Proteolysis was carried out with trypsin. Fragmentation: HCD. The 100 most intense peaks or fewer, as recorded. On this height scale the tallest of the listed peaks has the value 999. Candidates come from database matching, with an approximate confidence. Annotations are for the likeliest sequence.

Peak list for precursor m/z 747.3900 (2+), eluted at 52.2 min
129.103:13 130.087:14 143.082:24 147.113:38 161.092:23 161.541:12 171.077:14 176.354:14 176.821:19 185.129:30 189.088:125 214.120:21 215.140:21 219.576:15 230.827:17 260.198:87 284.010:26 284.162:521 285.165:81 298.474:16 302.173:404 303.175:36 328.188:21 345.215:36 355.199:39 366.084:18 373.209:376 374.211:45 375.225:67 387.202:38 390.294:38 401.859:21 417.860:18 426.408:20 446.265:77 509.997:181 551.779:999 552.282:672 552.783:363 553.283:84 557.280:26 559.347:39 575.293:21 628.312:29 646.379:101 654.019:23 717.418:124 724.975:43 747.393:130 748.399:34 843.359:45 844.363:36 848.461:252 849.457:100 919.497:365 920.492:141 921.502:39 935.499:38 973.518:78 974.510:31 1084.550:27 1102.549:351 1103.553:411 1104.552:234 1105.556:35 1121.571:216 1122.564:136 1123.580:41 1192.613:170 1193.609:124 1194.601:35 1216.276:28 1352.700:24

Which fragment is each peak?
y1: 147.113
y2: 260.198
y3: 375.225
y4: 446.265
y5: 559.347
y6: 646.379
y7: 717.418
y8: 848.461
y9: 919.497
y10: 1121.571
y11: 1192.613
b2: 189.088
b3: 302.173
b4: 373.209
b5: 575.293
y1-H2O: 129.103
y1-NH3: 130.087
y10-H2O: 1103.553
b2-H2O: 171.077
b3-H2O: 284.162
b4-H2O: 355.199
b5-H2O: 557.280
b6-H2O: 628.312
a2: 161.092
a4: 345.215
p²⁺: 747.393
int(IA): 185.129
int(TI): 215.140
int(IAW[Oxidation]): 387.202
b3-H2O+i: 285.165
b3+i: 303.175
b4+i: 374.211
y8+i: 849.457
y9+i: 920.492
y9+2i: 921.502
y10-H2O+i: 1104.552
y10-H2O+2i: 1105.556
y11+i: 1193.609

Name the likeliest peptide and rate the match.
STIAW[Oxidation]AMASLADIK
Estimated confidence: near certain, 99%
Not ruled out: none in contention

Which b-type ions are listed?
b2, b3, b4 and b5.

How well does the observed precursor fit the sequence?
Theory gives m/z 747.3871; the error is then +3.9 ppm.

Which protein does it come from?
U6 snRNA (guanine-N(2))-methyltransferase THUMPD2 (THUMPD2, Q9BTF0), residues 284 to 297.

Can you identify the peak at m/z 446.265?
That's y4 at m/z 446.265, in other words the last 4 residues (ADIK), charge 1+.